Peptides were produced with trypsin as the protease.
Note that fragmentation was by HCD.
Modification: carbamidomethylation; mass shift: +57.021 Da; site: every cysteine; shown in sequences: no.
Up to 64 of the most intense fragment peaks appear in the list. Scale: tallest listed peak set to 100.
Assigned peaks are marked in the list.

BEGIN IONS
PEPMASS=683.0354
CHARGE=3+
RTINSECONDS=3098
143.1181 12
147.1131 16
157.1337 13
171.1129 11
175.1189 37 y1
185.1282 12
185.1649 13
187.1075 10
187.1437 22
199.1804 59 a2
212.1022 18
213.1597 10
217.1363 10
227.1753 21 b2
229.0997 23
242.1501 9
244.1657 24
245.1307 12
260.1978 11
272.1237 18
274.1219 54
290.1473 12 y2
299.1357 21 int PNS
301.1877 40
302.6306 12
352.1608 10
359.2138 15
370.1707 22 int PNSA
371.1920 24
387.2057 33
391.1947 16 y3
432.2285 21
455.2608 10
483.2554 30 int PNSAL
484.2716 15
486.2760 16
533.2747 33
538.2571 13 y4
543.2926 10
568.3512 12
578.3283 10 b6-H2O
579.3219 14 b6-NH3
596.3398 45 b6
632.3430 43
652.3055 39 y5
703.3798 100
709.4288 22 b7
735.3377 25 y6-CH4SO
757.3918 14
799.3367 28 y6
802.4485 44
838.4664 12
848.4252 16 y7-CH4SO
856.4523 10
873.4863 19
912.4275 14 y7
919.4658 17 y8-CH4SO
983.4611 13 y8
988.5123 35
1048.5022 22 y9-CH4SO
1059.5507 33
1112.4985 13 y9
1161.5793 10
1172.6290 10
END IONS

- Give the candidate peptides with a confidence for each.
  #1 ILPNSALLIEALM[+15.9949]NFTDR [99%]

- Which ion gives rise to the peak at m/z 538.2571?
  m/z 538.2571 is labelled y4, which refers to the last 4 residues (FTDR), charge 1+.

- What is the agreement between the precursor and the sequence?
  Referenced to the computed m/z of 683.0346, the error is +1.2 ppm.